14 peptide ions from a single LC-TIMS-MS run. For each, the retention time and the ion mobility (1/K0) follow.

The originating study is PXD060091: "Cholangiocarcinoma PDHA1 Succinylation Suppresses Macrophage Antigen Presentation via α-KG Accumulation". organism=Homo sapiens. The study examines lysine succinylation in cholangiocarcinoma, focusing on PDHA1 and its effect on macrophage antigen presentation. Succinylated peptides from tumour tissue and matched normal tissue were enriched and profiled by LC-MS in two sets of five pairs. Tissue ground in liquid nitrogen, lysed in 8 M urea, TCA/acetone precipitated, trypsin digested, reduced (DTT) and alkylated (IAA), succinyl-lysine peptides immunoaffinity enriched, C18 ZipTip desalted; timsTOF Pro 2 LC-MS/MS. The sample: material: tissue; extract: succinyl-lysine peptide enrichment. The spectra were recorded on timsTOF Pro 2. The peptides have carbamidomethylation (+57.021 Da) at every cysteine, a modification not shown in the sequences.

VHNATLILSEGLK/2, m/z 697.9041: 32.0 min, 1/K0 1.013
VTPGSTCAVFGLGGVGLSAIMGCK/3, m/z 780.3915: 58.5 min, 1/K0 1.072
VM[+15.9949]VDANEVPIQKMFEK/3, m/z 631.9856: 42.0 min, 1/K0 0.950
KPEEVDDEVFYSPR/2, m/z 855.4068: 26.5 min, 1/K0 1.075
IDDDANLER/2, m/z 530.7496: 12.4 min, 1/K0 0.852
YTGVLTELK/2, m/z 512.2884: 31.9 min, 1/K0 0.870
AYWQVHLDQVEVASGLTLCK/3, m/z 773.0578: 50.8 min, 1/K0 1.027
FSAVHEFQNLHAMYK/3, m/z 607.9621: 32.6 min, 1/K0 0.865
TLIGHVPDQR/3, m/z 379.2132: 16.3 min, 1/K0 0.754
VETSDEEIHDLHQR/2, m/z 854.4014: 11.4 min, 1/K0 1.125
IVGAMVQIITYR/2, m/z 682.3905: 48.2 min, 1/K0 0.969
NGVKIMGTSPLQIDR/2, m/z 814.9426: 34.1 min, 1/K0 1.084
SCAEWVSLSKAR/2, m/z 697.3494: 24.5 min, 1/K0 1.015
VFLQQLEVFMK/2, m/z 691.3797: 57.1 min, 1/K0 1.036